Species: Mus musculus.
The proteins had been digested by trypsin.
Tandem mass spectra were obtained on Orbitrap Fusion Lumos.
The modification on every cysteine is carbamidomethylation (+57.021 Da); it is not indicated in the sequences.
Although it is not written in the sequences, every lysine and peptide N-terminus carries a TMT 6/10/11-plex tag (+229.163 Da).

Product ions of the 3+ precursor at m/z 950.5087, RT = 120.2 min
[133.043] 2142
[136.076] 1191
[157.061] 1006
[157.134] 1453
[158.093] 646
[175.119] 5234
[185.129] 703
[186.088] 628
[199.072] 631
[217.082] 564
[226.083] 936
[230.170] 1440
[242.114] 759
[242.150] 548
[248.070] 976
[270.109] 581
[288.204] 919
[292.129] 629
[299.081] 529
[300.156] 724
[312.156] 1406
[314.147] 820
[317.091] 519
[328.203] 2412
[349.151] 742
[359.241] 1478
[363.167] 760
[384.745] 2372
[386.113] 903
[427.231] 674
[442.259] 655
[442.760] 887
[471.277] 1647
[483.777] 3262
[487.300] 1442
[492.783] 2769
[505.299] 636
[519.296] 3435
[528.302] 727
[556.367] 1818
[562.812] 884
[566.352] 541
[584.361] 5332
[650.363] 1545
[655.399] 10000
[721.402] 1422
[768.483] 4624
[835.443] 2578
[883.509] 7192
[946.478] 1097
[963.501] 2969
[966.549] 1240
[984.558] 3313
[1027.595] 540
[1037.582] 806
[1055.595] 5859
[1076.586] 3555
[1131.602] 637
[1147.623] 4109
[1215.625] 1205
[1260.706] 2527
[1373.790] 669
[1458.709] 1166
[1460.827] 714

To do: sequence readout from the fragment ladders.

The precursor ion at m/z 950.5087 carries charge 3+, so its neutral mass is 2848.504 Da.

y ladder from the C-terminus, baseline water + proton = 19.018:
y1 175.119: +156.101 = R
y2 288.204: +113.085 = L/I
y3 359.241: +71.037 = A
y4 487.300: +128.059 = Q
y5 650.363: +163.063 = Y
y6 721.402: +71.039 = A
y7 835.443: +114.041 = N
y8 963.501: +128.058 = Q
y9 1076.586: +113.085 = L/I
y10 1147.623: +71.037 = A
y11 1260.706: +113.083 = L/I
y12 1373.790: +113.084 = L/I
y13 1460.827: +87.037 = S
Final y -> MH+: 1388.68 = a gap, not read here

b ions, from the N-terminus, starting at a proton (1.007):
b? 471.277: +470.270 = a gap, not read here
b? 584.361: +113.084 = L/I
b? 655.399: +71.038 = A
b? 768.483: +113.084 = L/I
b? 883.509: +115.026 = D
b? 984.558: +101.049 = T
b? 1055.595: +71.037 = A
b? 1215.625: +160.030 = C(+57.02)

Across the two ladders, b 1215.625 to the complement of y 1460.827: 174.07 = a mass that would fit S + S

Putting the steps together: <470.270>LALDTAC<174.07>SLLALQNAYQALR. This is not a full sequence. Any L could be I.

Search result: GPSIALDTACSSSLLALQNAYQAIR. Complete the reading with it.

The gap of 470.270 is (+229.16)-GPS, calculated 470.269.
The gap of 174.07 is SS, calculated 174.064.
The whole peptide comes to 2848.496 Da, against 2848.504 measured.

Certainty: almost certain
Peak assignments:
175.119: y1
288.204: y2
359.241: y3
487.300: y4
650.363: y5
721.402: y6
835.443: y7
963.501: y8
1076.586: y9
1147.623: y10
1260.706: y11
1373.790: y12
1460.827: y13
471.277: b3
584.361: b4
655.399: b5
768.483: b6
883.509: b7
984.558: b8
1055.595: b9
1215.625: b10
158.093: y1-NH3
946.478: y8-NH3
566.352: b4-H2O
966.549: b8-H2O
1037.582: b9-H2O
1458.709: b13-H2O
556.367: a4
1027.595: a9
157.134: int. IA-CO
185.129: int. IA
186.088: int. NA
199.072: int. DT-H2O
217.082: int. DT
242.150: int. LQ
248.070: int. CS
292.129: int. YQ
300.156: int. ALD
314.147: int. QNA
349.151: int. NAY
363.167: int. AYQ
427.231: int. ALQN
133.043: immonium C(cam)
136.076: immonium Y
230.170: tag ion